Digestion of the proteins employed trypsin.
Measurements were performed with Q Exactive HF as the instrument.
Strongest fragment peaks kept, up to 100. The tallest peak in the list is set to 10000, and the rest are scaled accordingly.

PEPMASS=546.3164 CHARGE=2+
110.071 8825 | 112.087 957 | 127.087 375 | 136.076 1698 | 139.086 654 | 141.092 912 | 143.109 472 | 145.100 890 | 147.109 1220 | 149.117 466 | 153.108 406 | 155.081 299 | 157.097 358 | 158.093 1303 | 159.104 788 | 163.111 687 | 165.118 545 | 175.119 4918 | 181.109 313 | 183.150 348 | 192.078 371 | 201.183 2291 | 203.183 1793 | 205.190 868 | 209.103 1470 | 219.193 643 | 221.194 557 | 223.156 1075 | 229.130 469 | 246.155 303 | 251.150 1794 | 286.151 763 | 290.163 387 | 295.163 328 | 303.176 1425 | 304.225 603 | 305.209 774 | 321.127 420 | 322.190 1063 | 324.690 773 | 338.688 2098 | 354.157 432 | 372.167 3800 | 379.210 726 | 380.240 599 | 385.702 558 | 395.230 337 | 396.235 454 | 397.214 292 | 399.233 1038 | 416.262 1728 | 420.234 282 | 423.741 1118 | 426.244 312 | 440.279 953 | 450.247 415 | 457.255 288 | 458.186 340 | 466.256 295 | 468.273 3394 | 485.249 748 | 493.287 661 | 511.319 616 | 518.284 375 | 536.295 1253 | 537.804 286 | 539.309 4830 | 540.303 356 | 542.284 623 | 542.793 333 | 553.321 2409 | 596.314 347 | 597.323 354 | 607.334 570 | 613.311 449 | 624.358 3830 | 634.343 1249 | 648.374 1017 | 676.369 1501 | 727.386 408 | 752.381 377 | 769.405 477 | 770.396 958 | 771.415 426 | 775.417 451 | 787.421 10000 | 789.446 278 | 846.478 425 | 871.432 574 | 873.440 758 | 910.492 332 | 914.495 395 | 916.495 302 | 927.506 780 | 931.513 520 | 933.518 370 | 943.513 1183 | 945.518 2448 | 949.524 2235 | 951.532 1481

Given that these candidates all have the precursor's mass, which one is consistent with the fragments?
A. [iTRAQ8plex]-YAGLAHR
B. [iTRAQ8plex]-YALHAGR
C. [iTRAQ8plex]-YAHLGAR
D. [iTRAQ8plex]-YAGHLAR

Candidate C, [iTRAQ8plex]-YAHLGAR. Matched fragment ions of the b and y series: 5 for A, 8 for B, 13 for C and 8 for D.

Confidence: near certain, 99%
Marked peaks: 110.071 is imm. H, 175.119 is y1, 539.309 is b2, 624.358 is y6, 468.273 is b1, 553.321 is y5, 251.150 is int HL, 416.262 is y4, 136.076 is imm. Y, 676.369 is b3, 209.103 is int AH, 303.176 is y3, 158.093 is y1-NH3, 536.295 is y5-NH3, 423.741 is b5++, 223.156 is int HL-CO, 399.233 is y4-NH3, 648.374 is a3, 112.087 is imm. R-NH3, 440.279 is a1, 305.209 is intact tag, 286.151 is y3-NH3, 379.210 is int AHLG, 511.319 is a2, 607.334 is y6-NH3, 229.130 is y2-NH3, 846.478 is b5, 450.247 is b6-H2O++, 395.230 is b4++, 181.109 is int AH-CO, 246.155 is y2, 537.804 is precursor-NH3++, 789.446 is b4